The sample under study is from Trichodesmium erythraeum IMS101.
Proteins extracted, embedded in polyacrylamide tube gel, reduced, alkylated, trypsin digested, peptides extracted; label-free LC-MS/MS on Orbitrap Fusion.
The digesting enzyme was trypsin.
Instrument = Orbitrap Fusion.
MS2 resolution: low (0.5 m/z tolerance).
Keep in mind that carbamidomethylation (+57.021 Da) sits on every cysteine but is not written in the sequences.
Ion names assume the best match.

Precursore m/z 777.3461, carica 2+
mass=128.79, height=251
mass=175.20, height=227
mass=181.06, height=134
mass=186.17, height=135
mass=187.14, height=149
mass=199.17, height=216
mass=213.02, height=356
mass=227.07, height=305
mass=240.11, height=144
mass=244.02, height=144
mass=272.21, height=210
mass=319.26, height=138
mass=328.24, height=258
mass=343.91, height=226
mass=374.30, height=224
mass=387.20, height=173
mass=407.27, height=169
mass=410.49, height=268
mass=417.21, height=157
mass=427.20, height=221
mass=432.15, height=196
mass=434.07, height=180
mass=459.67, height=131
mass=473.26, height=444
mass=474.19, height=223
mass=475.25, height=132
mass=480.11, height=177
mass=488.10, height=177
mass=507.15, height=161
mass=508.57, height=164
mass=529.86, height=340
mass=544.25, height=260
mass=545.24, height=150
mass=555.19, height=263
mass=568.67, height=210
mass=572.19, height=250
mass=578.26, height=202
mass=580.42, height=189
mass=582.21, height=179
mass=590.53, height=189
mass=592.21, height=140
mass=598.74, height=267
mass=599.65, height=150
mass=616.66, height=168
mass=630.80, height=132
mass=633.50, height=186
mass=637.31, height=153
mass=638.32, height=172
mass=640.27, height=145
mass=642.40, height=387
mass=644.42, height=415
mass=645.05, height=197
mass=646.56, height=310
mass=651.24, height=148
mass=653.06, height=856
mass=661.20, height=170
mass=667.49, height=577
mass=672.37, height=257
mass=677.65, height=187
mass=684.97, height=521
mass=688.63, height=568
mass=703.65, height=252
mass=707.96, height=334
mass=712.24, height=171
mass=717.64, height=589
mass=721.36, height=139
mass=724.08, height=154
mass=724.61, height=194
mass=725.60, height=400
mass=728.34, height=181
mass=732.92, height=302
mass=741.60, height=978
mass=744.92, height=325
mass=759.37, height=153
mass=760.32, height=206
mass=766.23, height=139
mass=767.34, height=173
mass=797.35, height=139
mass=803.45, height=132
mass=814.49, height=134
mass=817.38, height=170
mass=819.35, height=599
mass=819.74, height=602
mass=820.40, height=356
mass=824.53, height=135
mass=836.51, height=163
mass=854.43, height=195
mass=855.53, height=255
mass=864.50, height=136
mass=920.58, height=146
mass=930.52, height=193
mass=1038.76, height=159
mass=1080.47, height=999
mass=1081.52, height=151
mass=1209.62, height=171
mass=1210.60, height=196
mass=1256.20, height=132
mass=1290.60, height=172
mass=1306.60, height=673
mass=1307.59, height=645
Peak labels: y1 +R (175.20), y3 +AQ (374.30), y4 +V (473.26), y5 +A (544.25), y6 +Q (672.37), y7 +F (819.35), y8 +T (920.58), y9 +C (1080.47), y10 +E (1209.62), y11 +P (1306.60), b4 (474.19), y9 M+1 (1081.52), y11 M+1 (1307.59)
Possible sequences: {"SCPECTFQAVAQR": "confident, 99%"}
Mass error: +0.9 ppm
Cleavages seen: 10 of 12
Protein: Uncharacterized protein (Tery_0524, Q118U8)
Residues: 234-246
Organism: Trichodesmium erythraeum
Order not shown by the fragments: S1-C2, A11-Q12